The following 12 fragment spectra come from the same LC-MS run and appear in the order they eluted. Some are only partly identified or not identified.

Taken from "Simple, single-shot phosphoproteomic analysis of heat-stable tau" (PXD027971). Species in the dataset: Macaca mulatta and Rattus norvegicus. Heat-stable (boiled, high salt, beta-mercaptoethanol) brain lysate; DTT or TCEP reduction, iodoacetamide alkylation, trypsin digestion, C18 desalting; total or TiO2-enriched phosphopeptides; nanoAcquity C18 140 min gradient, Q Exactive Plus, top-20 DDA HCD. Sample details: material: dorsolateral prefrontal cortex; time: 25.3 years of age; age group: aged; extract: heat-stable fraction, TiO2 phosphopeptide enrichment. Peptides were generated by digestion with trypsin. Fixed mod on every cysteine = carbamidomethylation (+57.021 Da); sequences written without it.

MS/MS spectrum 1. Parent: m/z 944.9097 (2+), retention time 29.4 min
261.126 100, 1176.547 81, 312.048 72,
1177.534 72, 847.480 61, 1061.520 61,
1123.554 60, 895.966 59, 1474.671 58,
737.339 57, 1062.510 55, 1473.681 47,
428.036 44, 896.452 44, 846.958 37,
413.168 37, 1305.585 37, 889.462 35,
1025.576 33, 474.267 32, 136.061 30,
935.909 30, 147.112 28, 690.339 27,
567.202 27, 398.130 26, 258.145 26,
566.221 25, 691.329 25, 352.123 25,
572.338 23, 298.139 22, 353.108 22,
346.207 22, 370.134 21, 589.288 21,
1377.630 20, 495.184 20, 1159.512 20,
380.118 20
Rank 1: DANN(+0.98)PAEDGDAKTDQAQK
Confidence: medium
Also possible: DAN(+0.98)NPAEDGDAKTDQAQK, very low; DANNPAEDGDAKTDQAQK at M+1, very low
Interpreted peaks, assuming the first: y1 at 147.112, y2-NH3 at 258.145, int PAE at 298.139, y3 at 346.207, b4-H2O at 398.130, int N(+0.98)PAE at 413.168, y4 at 474.267, b5-H2O at 495.184, b6-H2O at 566.221, b6-NH3 at 567.202, y5 at 589.288, y6 at 690.339, y14²⁺ at 737.339, y8 at 889.462, prec-H2O²⁺ at 935.909, y10 at 1061.520, y11-NH3 at 1159.512, y11 at 1176.547, y12 at 1305.585, y14 at 1473.681

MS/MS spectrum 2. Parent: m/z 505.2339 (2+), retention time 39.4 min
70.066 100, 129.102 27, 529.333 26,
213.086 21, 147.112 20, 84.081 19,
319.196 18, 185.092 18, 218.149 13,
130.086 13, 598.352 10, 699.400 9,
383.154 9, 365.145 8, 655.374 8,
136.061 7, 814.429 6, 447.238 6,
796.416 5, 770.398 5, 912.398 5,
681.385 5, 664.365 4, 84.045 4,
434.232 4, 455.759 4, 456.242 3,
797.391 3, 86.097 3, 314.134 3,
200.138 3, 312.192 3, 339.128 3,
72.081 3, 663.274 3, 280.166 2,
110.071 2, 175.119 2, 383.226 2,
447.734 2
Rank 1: PDTS(+79.97)PITAK
Confidence: high
Also possible: n/a
Cleavage: one end was not made by the enzyme
Interpreted peaks: immonium P at 70.066, immonium K-NH3 at 84.081, immonium L/I at 86.097, y1-H2O at 129.102, y1-NH3 at 130.086, y1 at 147.112, a2 at 185.092, y2-H2O at 200.138, b2 at 213.086, y2 at 218.149, int PIT at 312.192, b3 at 314.134, y3 at 319.196, b4-H3PO4 at 383.154, int PITA at 383.226, prec-H3PO4²⁺ at 456.242, y5 at 529.333, y6-H3PO4 at 598.352, y7-H3PO4 at 699.400, y8-H3PO4 at 814.429, y8 at 912.398

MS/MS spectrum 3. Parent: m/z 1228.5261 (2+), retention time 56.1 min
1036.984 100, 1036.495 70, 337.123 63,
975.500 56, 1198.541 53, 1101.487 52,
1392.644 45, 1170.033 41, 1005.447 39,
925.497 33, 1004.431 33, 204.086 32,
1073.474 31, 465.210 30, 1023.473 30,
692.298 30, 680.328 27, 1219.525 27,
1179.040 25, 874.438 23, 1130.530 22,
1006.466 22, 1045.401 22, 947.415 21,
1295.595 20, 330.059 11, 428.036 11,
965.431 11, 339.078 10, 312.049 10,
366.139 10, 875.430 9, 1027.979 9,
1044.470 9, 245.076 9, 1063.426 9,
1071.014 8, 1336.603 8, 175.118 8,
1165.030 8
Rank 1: ESS(+79.97)PPREEAPPPPPPTEDSCAK at M+1
Confidence: medium
Also possible: ES(+79.97)SPPREEAPPPPPPTEDSCAK at M+1, very low
Interpreted peaks, assuming the first: y4 at 465.210, b9-H3PO4 at 965.431, y9 at 1004.431, y19-NH3²⁺ at 1027.979, y19²⁺ at 1036.495, b9-H2O at 1045.401, b9 at 1063.426, y20-H3PO4²⁺ at 1071.014, y10 at 1101.487, prec-H3PO4²⁺ at 1179.040, y11 at 1198.541, prec-NH3²⁺ at 1219.525, y12 at 1295.595, y13 at 1392.644

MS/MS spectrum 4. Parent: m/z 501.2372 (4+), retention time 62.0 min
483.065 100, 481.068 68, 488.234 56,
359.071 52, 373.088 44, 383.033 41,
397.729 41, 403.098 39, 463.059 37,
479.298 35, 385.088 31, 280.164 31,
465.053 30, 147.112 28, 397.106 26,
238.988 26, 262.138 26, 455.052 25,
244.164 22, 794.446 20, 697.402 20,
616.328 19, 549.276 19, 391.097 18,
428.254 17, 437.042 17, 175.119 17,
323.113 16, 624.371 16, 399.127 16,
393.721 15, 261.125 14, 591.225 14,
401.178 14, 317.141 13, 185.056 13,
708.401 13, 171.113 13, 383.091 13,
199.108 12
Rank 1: N(+0.98)DEDQKIEQDGIKPEDK
Confidence: very low
Also possible: NDEDQKIEQDGIKPEDK at M+1, very low; NDEDQKIEQ(+0.98)DGIKPEDK, very low; NDEDQ(+0.98)KIEQDGIKPEDK, very low
Interpreted peaks, assuming the first: y1 at 147.112, y2 at 262.138, y7²⁺ at 393.721, y4 at 488.234, y5 at 616.328

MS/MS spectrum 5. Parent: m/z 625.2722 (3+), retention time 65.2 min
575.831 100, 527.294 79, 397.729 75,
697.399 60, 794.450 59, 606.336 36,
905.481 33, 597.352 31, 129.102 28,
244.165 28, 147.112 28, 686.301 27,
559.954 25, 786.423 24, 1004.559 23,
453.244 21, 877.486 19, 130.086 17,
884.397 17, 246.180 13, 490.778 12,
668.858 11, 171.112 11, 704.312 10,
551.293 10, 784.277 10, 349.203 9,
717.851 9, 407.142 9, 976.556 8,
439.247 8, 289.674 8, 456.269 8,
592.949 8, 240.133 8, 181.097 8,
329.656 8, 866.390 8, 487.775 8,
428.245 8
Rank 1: S(+79.97)RT(+79.97)PSLPT(+79.97)PPAREPK
Confidence: fairly high
Also possible: S(+79.97)RTPS(+79.97)LPT(+79.97)PPAREPK, very low
Interpreted peaks, assuming the first: y1-H2O at 129.102, y1-NH3 at 130.086, y1 at 147.112, y2 at 244.165, y6²⁺ at 349.203, y7²⁺ at 397.729, b3-H3PO4 at 407.142, y8-H3PO4²⁺ at 439.247, y9-H3PO4²⁺ at 487.775, int PPARE at 551.293, y6 at 697.399, b6-H3PO4 at 704.312, b6-H2O at 784.277, y7 at 794.450, y8-H3PO4 at 877.486

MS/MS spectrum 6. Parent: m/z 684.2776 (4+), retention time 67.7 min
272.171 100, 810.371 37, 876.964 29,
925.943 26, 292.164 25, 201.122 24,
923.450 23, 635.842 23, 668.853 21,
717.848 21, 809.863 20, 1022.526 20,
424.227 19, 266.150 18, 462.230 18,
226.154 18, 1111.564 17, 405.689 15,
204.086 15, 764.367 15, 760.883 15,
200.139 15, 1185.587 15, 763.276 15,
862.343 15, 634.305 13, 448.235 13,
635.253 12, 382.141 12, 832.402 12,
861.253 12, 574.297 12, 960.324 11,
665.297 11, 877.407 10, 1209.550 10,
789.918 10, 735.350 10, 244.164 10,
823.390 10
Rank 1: AKTDHGAEIVYKS(+79.97)PVVS(+79.97)GDT(+79.97)S(+79.97)PR
Confidence: fairly high
Also possible: n/a
Interpreted peaks: b2 at 200.139, y2 at 272.171, b8²⁺ at 405.689, b9²⁺ at 462.230, b15-H3PO4²⁺ at 789.918, b8 at 810.371, y7-H3PO4 at 861.253, b9 at 923.450, y8-H3PO4 at 960.324, b10 at 1022.526, b11 at 1185.587

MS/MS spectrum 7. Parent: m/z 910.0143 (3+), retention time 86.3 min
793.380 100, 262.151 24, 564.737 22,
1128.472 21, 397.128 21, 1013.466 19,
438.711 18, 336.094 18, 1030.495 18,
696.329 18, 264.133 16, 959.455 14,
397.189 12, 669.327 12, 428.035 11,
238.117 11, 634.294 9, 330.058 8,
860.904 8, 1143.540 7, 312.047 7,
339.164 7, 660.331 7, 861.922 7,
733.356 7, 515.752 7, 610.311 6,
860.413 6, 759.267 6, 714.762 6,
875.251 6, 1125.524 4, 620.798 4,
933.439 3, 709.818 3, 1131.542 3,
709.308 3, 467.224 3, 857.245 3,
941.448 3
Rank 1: S(+79.97)GTS(+79.97)TPTT(+79.97)PGSTAITPGT(+79.97)PPSYSSR
Confidence: very low
Also possible: S(+79.97)GTS(+79.97)T(+79.97)PTTPGSTAITPGT(+79.97)PPSYSSR, very low; SGT(+79.97)S(+79.97)TPTT(+79.97)PGSTAITPGT(+79.97)PPSYSSR, very low; S(+79.97)GT(+79.97)STPTT(+79.97)PGSTAITPGT(+79.97)PPSYSSR, very low
Interpreted peaks, assuming the first: y2 at 262.151, int T(+79.97)PG at 336.094, y7²⁺ at 397.189, y8-H3PO4²⁺ at 438.711, y9-H3PO4²⁺ at 467.224, y10-H3PO4²⁺ at 515.752, y10²⁺ at 564.737, y6 at 696.329, y7 at 793.380, b8-H3PO4 at 875.251, y9-H3PO4 at 933.439, y10-H3PO4 at 1030.495, y10 at 1128.472, y11-H3PO4 at 1131.542

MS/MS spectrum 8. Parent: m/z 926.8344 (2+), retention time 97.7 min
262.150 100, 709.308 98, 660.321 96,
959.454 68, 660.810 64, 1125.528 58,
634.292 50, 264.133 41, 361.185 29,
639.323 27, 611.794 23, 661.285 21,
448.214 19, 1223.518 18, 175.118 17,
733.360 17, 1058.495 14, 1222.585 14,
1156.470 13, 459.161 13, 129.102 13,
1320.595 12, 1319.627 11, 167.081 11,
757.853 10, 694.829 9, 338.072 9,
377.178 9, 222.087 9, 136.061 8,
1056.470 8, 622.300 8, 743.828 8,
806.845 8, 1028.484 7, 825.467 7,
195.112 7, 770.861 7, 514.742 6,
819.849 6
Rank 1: S(+79.97)TS(+79.97)PPPS(+79.97)PEVWADSR
Confidence: medium
Also possible: ST(+79.97)S(+79.97)PPPS(+79.97)PEVWADSR, very low; S(+79.97)T(+79.97)SPPPS(+79.97)PEVWADSR, very low
Interpreted peaks, assuming the first: y1 at 175.118, int PP at 195.112, y2 at 262.150, b3-H3PO4 at 338.072, y3 at 377.178, y4 at 448.214, int S(+79.97)PPP at 459.161, y9-H3PO4²⁺ at 514.742, y11-H3PO4²⁺ at 611.794, y5 at 634.292, y12-H3PO4²⁺ at 660.321, y12²⁺ at 709.308, y6 at 733.360, y8 at 959.454, y9-H3PO4 at 1028.484, y10-H3PO4 at 1125.528, y11-H3PO4 at 1222.585, y12-H3PO4 at 1319.627

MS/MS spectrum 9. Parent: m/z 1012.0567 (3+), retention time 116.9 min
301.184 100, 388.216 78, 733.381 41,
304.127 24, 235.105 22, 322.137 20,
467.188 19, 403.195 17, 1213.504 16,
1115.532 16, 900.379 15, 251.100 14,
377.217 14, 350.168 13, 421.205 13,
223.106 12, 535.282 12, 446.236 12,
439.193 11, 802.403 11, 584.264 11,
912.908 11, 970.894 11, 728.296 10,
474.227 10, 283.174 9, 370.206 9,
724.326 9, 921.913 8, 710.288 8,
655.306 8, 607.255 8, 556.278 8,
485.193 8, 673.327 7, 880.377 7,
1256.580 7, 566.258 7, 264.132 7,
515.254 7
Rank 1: AYSYVASSS(+79.97)PPLS(+79.97)PS(+79.97)SPSES(+79.97)PTFSPGK
Confidence: very low
Also possible: AYSYVASS(+79.97)SPPLS(+79.97)PSS(+79.97)PSES(+79.97)PTFSPGK, very low; AYSYVASS(+79.97)S(+79.97)PPLS(+79.97)PSSPSES(+79.97)PTFSPGK, very low; AYSYVASS(+79.97)SPPLS(+79.97)PS(+79.97)SPSES(+79.97)PTFSPGK, very low
Interpreted peaks, assuming the first: int YS-CO at 223.106, b2 at 235.105, int YS at 251.100, y3-H2O at 283.174, y3 at 301.184, b3-H2O at 304.127, b3 at 322.137, int SYV at 350.168, y4-H2O at 370.206, y4 at 388.216, int SYVA at 421.205, b4-H2O at 467.188, y5 at 535.282, b5-H2O at 566.258, b5 at 584.264, y11²⁺ at 607.255, b6 at 655.306, b7-H2O at 724.326, y7 at 733.381, y8-H3PO4 at 802.403, y8 at 900.379, y18-H3PO4²⁺ at 970.894, y11-H3PO4 at 1115.532, y11 at 1213.504

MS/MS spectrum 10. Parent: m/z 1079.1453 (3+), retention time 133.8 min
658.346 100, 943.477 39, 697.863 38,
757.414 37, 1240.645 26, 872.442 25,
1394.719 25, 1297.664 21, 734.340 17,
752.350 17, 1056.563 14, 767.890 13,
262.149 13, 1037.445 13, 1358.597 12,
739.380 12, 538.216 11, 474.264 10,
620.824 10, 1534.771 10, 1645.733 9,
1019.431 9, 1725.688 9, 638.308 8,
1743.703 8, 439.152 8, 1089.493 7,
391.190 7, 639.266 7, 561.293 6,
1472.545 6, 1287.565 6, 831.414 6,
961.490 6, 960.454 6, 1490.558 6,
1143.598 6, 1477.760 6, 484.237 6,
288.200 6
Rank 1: EN(+0.98)GHVTISES(+79.97)PEELGT(+79.97)PGPSLADVPGLESR
Confidence: fairly high
Also possible: n/a
Interpreted peaks: y2 at 262.149, y3 at 391.190, b4 at 439.152, int PSLAD at 484.237, b5 at 538.216, y5 at 561.293, y12²⁺ at 620.824, b6 at 639.266, y6 at 658.346, y14²⁺ at 697.863, b7-H2O at 734.340, y15-H3PO4²⁺ at 739.380, b7 at 752.350, y7 at 757.414, y16-H3PO4²⁺ at 767.890, y8 at 872.442, y9 at 943.477, b10-H3PO4 at 1037.445, y10 at 1056.563, y11 at 1143.598, y12 at 1240.645, y13 at 1297.664, y14 at 1394.719, b13-H2O at 1472.545, y15-H3PO4 at 1477.760, b13 at 1490.558, y16-H3PO4 at 1534.771, b16-H3PO4 at 1743.703

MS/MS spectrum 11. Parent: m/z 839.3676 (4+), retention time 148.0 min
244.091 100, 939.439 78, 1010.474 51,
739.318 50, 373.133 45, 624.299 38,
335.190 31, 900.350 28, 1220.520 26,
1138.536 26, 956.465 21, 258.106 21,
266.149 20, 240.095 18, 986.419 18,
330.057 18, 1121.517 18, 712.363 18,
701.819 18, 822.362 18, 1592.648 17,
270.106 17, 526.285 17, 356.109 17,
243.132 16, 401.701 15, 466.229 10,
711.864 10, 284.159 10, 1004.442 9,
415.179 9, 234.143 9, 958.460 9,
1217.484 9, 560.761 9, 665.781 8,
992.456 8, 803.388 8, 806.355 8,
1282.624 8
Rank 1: DQEPTTDMSKQDS(+79.97)FPVSLEQAVTDSAMTSK at M+1
Confidence: very low
Also possible: DQEPTTDMS(+79.97)KQDSFPVSLEQAVTDSAMTSK at M+1, very low; DQEPTTDMSKQDSFPVS(+79.97)LEQAVTDSAMTSK at M+1, very low; DQEPTT(+79.97)DMSKQDSFPVSLEQAVTDSAMTSK at M+1, very low
Interpreted peaks, assuming the first: y2 at 234.143, int QE-H2O at 240.095, int LE at 243.132, b2 at 244.091, int QE at 258.106, int PVS-H2O at 266.149, int PVS at 284.159, y3 at 335.190, b3-NH3 at 356.109, b3 at 373.133, int PTTD at 415.179, y4 at 466.229, int PVSLE at 526.285, y11-H2O²⁺ at 560.761, y6 at 624.299, y7 at 739.318, y8-H2O at 822.362, y9 at 939.439, y10-H2O at 992.456, y10 at 1010.474, y11 at 1138.536, b14-H3PO4 at 1592.648

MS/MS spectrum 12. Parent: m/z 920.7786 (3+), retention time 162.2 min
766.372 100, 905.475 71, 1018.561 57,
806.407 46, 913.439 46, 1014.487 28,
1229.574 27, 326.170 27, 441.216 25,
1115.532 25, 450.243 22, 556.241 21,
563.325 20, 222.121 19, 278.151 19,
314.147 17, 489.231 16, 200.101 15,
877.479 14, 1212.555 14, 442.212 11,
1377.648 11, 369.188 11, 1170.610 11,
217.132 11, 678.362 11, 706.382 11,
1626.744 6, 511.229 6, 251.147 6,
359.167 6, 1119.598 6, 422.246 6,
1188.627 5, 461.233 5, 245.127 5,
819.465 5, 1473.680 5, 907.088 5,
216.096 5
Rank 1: AQLHLDQVLTS(+79.97)PFNTTFPLDYMK at M+1
Confidence: medium
Also possible: AQIHLDQVITS(+79.97)PFNTTFPLDYMK at M+1, very low
Interpreted peaks, assuming the first: b2 at 200.101, int NT at 216.096, int PF-CO at 217.132, int PF at 245.127, int LH at 251.147, y2 at 278.151, int PLD at 326.170, int PFN at 359.167, a4 at 422.246, y3 at 441.216, b4 at 450.243, int PLDY at 489.231, y4 at 556.241, b5 at 563.325, y6 at 766.372, b7 at 806.407, a8 at 877.479, b8 at 905.475, y7 at 913.439, y8 at 1014.487, b9 at 1018.561, y9 at 1115.532, b10 at 1119.598, b11-H3PO4 at 1188.627, y10-NH3 at 1212.555, y10 at 1229.574, b14-H2O at 1626.744